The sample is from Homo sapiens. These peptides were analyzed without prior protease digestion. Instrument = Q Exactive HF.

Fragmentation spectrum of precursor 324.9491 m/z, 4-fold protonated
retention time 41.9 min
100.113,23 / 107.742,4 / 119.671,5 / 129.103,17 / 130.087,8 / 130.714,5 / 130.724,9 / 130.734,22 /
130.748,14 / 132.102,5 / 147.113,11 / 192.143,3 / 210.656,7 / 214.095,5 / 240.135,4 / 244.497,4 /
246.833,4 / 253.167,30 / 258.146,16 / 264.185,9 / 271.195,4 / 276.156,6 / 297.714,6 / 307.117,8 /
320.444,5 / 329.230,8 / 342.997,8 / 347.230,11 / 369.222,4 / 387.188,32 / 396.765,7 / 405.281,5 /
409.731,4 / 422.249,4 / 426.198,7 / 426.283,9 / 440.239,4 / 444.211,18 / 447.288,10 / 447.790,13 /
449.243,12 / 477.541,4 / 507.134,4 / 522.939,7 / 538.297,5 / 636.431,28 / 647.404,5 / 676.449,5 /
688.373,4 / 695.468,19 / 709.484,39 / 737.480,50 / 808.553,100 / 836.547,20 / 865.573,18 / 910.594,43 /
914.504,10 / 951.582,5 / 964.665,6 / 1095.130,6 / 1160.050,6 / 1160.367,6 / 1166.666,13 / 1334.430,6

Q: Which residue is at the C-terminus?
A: Lysine (K).

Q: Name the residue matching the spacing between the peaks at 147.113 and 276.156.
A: The gap amounts to 129.043; the matching residue is glutamate (E) at residue mass 129.043.

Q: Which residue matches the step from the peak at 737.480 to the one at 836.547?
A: The gap is 99.067, which matches valine (V), residue mass 99.068.

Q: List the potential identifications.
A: IRIPRTVGQEK, probability 0.99

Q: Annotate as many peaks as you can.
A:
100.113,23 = ? / 107.742,4 = ? / 119.671,5 = ? / 129.103,17 = y1-H2O / 130.087,8 = y1-NH3 / 130.714,5 = ? / 130.724,9 = ? / 130.734,22 = ? /
130.748,14 = ? / 132.102,5 = ? / 147.113,11 = y1 / 192.143,3 = b3++ / 210.656,7 = ? / 214.095,5 = ? / 240.135,4 = ? / 244.497,4 = ? /
246.833,4 = ? / 253.167,30 = b2-NH3 / 258.146,16 = y2-H2O / 264.185,9 = ? / 271.195,4 = ? / 276.156,6 = y2 / 297.714,6 = ? / 307.117,8 = ? /
320.444,5 = precursor-H2O++++ / 329.230,8 = ? / 342.997,8 = ? / 347.230,11 = ? / 369.222,4 = ? / 387.188,32 = y3-NH3 / 396.765,7 = ? / 405.281,5 = ? /
409.731,4 = ? / 422.249,4 = ? / 426.198,7 = ? / 426.283,9 = ? / 440.239,4 = ? / 444.211,18 = y4-NH3 / 447.288,10 = b8++ / 447.790,13 = ? /
449.243,12 = y8-NH3++ / 477.541,4 = ? / 507.134,4 = ? / 522.939,7 = ? / 538.297,5 = ? / 636.431,28 = b5 / 647.404,5 = ? / 676.449,5 = ? /
688.373,4 = ? / 695.468,19 = ? / 709.484,39 = a6 / 737.480,50 = b6 / 808.553,100 = a7 / 836.547,20 = b7 / 865.573,18 = ? / 910.594,43 = ? /
914.504,10 = y8 / 951.582,5 = ? / 964.665,6 = ? / 1095.130,6 = ? / 1160.050,6 = ? / 1160.367,6 = ? / 1166.666,13 = y10-NH3 / 1334.430,6 = ?

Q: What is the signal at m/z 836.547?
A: The ion b7 accounts for m/z 836.547: the first 7 residues (IRIPRTV), charge 1+.

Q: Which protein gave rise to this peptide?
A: Glutamine synthetase (GLUL, P15104), residues 323 to 333.